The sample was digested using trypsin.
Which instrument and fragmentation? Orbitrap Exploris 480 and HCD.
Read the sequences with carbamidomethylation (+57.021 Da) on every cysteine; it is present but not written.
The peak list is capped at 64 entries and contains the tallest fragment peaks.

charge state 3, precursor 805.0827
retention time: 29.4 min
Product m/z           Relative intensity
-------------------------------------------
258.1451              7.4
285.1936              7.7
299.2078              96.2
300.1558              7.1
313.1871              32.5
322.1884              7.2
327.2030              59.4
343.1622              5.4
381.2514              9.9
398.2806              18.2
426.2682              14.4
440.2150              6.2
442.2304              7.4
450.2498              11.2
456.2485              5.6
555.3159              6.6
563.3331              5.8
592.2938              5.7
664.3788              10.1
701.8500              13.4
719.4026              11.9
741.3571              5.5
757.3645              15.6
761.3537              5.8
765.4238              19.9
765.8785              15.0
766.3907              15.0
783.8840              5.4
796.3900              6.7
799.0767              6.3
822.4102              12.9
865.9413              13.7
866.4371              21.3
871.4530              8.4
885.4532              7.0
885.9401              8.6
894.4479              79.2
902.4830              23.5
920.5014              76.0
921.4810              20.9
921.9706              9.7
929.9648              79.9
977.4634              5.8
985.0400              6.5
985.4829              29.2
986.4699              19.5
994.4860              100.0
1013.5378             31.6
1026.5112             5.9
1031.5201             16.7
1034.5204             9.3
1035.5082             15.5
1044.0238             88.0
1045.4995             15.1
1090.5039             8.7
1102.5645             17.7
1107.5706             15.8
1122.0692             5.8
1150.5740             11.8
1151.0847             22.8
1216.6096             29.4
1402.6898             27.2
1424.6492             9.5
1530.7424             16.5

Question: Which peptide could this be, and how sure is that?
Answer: LGGVVEAGSIQWNAEHTTLQFR (0.99)

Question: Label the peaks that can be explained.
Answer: {"y2": 322.19, "y3": 450.25, "y4": 563.33, "y5": 664.38, "y6": 765.42, "y7": 902.48, "y8": 1031.52, "y9": 1102.56, "y10": 1216.61, "y11": 1402.69, "y11 2+": 701.85, "y12": 1530.74, "y12 2+": 765.88, "y13 2+": 822.41, "y14 2+": 865.94, "y15 2+": 894.45, "y16 2+": 929.96, "y17 2+": 994.49, "y18 2+": 1044.02, "y20 2+": 1122.07, "y21 2+": 1150.57, "b4": 327.20, "b5": 426.27, "b6": 555.32, "y7-NH3": 885.45, "y12-NH3 2+": 757.36, "y15-NH3 2+": 885.94, "y17-H2O 2+": 985.48, "y18-NH3 2+": 1035.51, "b17-H2O 2+": 866.44, "a4": 299.21, "parent-H2O 3+": 799.08, "int GSI": 258.15, "int VEA": 300.16, "int GGVV": 313.19, "y21 2+ iso1": 1151.08}

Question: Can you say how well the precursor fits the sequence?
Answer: The error is +3.2 ppm, given a calculated m/z of 805.0801.

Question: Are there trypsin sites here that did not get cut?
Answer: No missed sites.